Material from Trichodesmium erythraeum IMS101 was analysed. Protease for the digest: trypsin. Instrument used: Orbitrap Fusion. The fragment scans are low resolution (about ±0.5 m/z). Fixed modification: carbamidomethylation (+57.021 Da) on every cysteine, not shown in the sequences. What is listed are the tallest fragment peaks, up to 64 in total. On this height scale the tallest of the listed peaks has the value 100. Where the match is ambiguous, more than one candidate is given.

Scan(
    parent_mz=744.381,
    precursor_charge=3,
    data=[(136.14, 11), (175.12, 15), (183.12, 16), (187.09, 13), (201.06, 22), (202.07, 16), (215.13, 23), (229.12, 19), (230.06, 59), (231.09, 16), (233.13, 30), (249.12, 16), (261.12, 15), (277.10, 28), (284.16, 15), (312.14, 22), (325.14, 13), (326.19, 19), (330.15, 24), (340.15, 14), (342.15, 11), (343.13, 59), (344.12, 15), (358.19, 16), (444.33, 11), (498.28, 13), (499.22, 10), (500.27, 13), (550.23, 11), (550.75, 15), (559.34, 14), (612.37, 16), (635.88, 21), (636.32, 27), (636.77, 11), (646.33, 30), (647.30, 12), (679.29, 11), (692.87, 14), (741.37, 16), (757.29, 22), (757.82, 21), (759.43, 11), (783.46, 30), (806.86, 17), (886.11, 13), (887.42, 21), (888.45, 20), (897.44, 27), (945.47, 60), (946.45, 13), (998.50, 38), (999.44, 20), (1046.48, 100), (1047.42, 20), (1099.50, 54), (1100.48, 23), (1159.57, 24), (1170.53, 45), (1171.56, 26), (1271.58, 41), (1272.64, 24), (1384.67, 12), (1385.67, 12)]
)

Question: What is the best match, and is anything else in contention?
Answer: NDLFEVELTATTNHSGTLLR [99%]

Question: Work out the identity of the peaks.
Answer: 945.47 [y17^2], 230.06 [b2], 343.13 [b3], 1099.50 [y10], 1170.53 [y11], 1271.58 [y12], 998.50 [y9], 783.46 [y7], 646.33 [y6], 897.44 [y8], 636.32 [y12^2], 1171.56 [y11 M+1], 1272.64 [y12 M+1], 1100.48 [y10 M+1], 201.06 [y3^2], 757.29 [y14^2], 999.44 [y9 M+1], 326.19 [b3-17], 806.86 [y15^2], 550.75 [y10^2], 175.12 [y1], 692.87 [y13^2], 559.34 [y5], 325.14 [b3-18], 1385.67 [y13 M+1], 1384.67 [y13], 647.30 [y6 M+1]

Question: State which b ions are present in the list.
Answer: b2 and b3.

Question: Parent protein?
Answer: Tocopherol cyclase (Tery_1802, Q114L4), residues 282 to 301.

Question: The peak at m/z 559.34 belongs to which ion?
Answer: m/z 559.34 is due to y5, that is, the last 5 residues (GTLLR), charge 1+.

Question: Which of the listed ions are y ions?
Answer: y1, y3, y5, y6, y7, y8, y9, y10, y11, y12, y13, y14, y15 and y17.